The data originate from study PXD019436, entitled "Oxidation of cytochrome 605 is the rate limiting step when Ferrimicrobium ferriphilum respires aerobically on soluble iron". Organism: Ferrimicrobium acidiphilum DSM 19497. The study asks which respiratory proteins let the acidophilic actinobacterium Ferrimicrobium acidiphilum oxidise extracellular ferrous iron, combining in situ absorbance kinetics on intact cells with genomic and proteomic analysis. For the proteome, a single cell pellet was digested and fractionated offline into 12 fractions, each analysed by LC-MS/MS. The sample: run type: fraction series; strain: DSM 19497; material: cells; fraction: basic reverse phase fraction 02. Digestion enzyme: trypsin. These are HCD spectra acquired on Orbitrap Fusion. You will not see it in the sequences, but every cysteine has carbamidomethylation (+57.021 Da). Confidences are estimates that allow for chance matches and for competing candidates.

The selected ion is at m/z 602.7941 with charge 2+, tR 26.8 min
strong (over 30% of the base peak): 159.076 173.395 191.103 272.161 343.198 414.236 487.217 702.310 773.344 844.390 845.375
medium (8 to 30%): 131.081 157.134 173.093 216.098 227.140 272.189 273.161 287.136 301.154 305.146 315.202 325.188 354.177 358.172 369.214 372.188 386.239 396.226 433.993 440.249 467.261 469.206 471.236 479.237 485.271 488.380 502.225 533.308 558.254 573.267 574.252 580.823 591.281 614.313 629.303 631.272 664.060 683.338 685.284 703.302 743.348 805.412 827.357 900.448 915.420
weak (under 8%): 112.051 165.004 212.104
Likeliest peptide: SALAAAESQANTA (firm)
Modifications: none
Monoisotopic mass: 1203.5731 Da
Bonds covered: 8 of 12
What each peak is: 131.081 -> a2+ | 159.076 -> b2+ | 173.093 -> y2-H2O+ | 191.103 -> y2+ | 216.098 -> SQ internal | 272.161 -> b3+ | 287.136 -> y3-H2O+ | 305.146 -> y3+ | 315.202 -> a4+ | 325.188 -> b4-H2O+ | 343.198 -> b4+ | 358.172 -> y4-H2O+ | 386.239 -> a5+ | 396.226 -> b5-H2O+ | 414.236 -> b5+ | 467.261 -> b6-H2O+ | 485.271 -> b6+ | 487.217 -> y5-NH3+ | 573.267 -> y6-H2O+ | 574.252 -> y6-NH3+ | 591.281 -> y6+ | 614.313 -> b7+ | 683.338 -> b8-H2O+ | 702.310 -> y7-H2O+ | 773.344 -> y8-H2O+ | 844.390 -> y9-H2O+ | 900.448 -> b10+ | 915.420 -> y10-H2O+